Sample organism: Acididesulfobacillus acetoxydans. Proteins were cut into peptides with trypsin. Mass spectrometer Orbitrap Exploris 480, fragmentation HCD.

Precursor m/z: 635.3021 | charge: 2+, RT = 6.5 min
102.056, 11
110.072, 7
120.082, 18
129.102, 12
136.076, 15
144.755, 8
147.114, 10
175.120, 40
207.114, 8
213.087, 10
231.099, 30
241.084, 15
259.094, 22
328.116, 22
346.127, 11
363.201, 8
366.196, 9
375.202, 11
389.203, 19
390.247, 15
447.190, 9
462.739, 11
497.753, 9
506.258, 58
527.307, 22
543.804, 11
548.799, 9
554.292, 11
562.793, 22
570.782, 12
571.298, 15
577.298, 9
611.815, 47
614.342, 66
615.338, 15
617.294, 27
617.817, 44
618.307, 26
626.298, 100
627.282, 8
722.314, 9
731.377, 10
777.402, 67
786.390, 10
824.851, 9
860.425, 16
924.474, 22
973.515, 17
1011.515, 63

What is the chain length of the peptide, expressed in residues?
Residue count: 10.

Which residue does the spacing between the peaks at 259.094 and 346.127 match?
The interval measures 87.033 and matches serine (S), residue mass 87.032.

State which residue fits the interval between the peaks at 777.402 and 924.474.
Observed 147.072, residue mass 147.068, matched to phenylalanine (F).

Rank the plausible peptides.
1. EESFYSHSKR, probability 99%

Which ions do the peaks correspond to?
175.120  y1
390.247  y3
527.307  y4
614.342  y5
777.402  y6
389.203  y6++
924.474  y7
462.739  y7++
1011.515  y8
506.258  y8++
570.782  y9++
259.094  b2
346.127  b3
241.084  b2-H2O
328.116  b3-H2O
102.056  a1
231.099  a2
626.298  prec-H2O++
110.072  H immonium
120.082  F immonium
136.076  Y immonium

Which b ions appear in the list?
b2 and b3.

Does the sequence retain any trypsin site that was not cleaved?
Number missed: 1, directly after K9.

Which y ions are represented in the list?
y1, y3, y4, y5, y6, y7, y8 and y9.

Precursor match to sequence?
The calculated value is m/z 635.2966, and the resulting error is +8.7 ppm.